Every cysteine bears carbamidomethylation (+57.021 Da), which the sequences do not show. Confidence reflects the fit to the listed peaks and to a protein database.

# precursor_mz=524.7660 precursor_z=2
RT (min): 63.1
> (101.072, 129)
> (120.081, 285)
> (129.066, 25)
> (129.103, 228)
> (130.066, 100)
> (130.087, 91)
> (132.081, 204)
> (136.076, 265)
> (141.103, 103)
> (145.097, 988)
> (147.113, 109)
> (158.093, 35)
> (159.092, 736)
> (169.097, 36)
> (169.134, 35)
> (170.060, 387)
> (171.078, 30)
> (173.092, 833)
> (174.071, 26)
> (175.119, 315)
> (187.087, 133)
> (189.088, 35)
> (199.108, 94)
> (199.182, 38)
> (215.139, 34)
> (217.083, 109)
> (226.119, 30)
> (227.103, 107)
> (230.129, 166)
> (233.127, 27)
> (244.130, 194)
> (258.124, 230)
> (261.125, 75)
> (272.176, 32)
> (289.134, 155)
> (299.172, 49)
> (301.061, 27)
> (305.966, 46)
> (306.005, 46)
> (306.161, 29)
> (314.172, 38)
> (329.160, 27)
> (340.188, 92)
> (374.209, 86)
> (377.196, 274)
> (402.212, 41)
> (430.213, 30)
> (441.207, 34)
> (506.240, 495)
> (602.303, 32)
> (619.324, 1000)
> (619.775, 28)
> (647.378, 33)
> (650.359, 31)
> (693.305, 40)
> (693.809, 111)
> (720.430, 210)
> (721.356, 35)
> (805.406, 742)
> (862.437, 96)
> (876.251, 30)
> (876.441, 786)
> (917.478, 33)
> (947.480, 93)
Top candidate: TAAWLEAMR
Probability: 0.99
Mods: none; Share of listed intensity explained: 66%; Bonds covered: 8 of 8; Protein: Proline reductase PrdE (prdE, Q17ZY2); Taxon: Clostridioides difficile; Neutral mass: 1047.517 Da; Order not shown by the fragments: none
Assignments: y1 175.119, y2 306.161, y3 377.196, y4 506.240, y5 619.324, y6 805.406, y7 876.441, y8 947.480, b2 173.092, b3 244.130, b4 430.213, y1-NH3 158.093, y2-NH3 289.134, y5-NH3 602.303, b3-H2O 226.119, a2 145.097, a4 402.212, internal-AW-CO 230.129, internal-AW 258.124, internal-LEA 314.172, internal-AAW 329.160, immonium W 159.092

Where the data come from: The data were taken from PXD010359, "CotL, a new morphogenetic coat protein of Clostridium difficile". Sampled organism(s): Clostridioides difficile 630. Peptides were produced with trypsin as the protease. Fragmentation: HCD; instrument: Q Exactive HF.